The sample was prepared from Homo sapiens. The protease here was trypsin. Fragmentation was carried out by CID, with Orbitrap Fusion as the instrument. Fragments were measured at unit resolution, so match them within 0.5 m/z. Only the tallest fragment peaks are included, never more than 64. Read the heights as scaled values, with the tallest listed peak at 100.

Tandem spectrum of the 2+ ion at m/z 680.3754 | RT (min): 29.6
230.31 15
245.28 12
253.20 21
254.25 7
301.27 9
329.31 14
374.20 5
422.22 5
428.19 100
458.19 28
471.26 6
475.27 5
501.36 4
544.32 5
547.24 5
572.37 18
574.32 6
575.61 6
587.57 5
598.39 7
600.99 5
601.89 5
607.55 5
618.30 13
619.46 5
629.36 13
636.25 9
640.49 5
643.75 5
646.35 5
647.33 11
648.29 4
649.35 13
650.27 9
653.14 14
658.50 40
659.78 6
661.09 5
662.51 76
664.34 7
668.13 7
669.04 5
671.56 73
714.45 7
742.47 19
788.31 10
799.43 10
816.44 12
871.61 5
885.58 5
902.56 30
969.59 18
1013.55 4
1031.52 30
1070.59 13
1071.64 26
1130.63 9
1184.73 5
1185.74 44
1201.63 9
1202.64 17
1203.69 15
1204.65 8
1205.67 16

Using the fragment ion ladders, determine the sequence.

The precursor ion (m/z 680.3754, charge 2+) has a neutral mass of 1358.736 Da.

y-ion ladder, read starting at the C-terminus, from H2O plus a proton (19.018):
y? 618.30: +599.28 = a gap, left open
y? 902.56: +284.26 = a gap, perhaps F + H, or H + M(+15.99), or Q + R
y? 1031.52: +128.96 = E
MH+ minus the last y ion: 328.22 = V with the terminal +229.16

b ladder, read from the N-terminal end, beginning with a proton (1.007):
b1 329.31: +328.30 = V with the terminal +229.16
b2 458.19: +128.88 = E
b3 572.37: +114.18 = N
b4 629.36: +56.99 = G
b5 742.47: +113.11 = L/I
b6 799.43: +56.96 = G
b? 969.59: +170.16 = a gap, perhaps A + V, or G + L/I
b? 1070.59: +101.00 = T
b? 1185.74: +115.15 = D
Final b -> MH+ less water: 155.99 = R

The steps fix (+229.16)-VENGLG<gap 170.16>TDR, where a mass stands for residues that they leave open. Read L as L or I.

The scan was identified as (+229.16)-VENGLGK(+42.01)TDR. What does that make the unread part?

The gap of 170.16 is K(+42.01), calculated 170.106.
The peptide's calculated mass is 1358.736 Da.

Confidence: secure
Labelled peaks:
- 671.56: parent-H2O++
- 1185.74: b9
- 902.56: y8
- 1031.52: y9
- 458.19: b2
- 742.47: b5
- 969.59: b7
- 572.37: b3
- 329.31: b1
- 618.30: y5
- 629.36: b4
- 1070.59: b8
- 799.43: b6
- 301.27: a1
- 374.20: y3-NH3
- 619.46: y5 iso1
- 1013.55: y9-H2O